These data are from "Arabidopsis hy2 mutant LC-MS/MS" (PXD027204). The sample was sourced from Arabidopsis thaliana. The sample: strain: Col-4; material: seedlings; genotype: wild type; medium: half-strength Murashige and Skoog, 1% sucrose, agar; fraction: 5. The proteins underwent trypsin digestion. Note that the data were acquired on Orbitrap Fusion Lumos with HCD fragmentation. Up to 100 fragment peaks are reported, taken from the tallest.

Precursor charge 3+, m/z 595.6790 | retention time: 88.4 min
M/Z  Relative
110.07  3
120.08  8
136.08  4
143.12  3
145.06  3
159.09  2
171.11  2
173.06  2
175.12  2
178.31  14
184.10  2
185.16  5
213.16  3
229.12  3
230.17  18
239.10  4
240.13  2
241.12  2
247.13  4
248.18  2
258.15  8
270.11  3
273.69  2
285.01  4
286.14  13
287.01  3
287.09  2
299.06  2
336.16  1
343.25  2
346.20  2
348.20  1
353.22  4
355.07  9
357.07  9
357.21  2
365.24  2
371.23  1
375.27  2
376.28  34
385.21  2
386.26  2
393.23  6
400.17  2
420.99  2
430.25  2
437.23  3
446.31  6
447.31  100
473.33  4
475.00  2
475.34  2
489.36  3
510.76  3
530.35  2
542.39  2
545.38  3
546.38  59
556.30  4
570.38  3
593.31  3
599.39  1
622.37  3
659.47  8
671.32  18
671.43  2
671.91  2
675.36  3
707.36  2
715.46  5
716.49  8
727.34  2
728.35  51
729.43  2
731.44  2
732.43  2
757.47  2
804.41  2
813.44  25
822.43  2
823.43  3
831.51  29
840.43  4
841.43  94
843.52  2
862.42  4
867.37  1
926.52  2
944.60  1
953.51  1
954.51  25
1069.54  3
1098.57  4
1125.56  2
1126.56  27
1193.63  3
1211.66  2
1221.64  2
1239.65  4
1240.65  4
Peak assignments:
imm Y 136.08
internal GL-CO 143.12
internal N(+0.98)G-CO 145.06
internal GL 171.11
internal N(+0.98)G 173.06
internal LV-CO 185.16
internal LV 213.16
internal ID 229.12
intact tag 230.17
y(3)^2 273.69
internal N(+0.98)GL 286.14
a(1) 365.24
y(1) 376.28
internal DGLV 385.21
b(1) 393.23
y(2) 447.31
y(3) 546.38
b(2) 556.30
y(4) 659.47
b(3) 671.32
y(5) 716.49
b(4) 728.35
a(5) 813.44
b(5)-H2O 823.43
y(6) 831.51
b(5) 841.43
a(6) 926.52
y(7) 944.60
b(6) 954.51
b(7) 1069.54
a(8) 1098.57
b(8) 1126.56
a(9) 1211.66
b(9)-H2O 1221.64
b(9) 1239.65
b(9) 13C 1240.65
Ranking:
1. (+229.16)-YYN(+0.98)GLIDGLVAK(+229.16), very high
Theoretical neutral mass: 1784.0126 Da
Bond coverage: 11 of 11
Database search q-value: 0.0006
Precursor neutral mass: 1784.015 Da
Residues the ladder does not order: none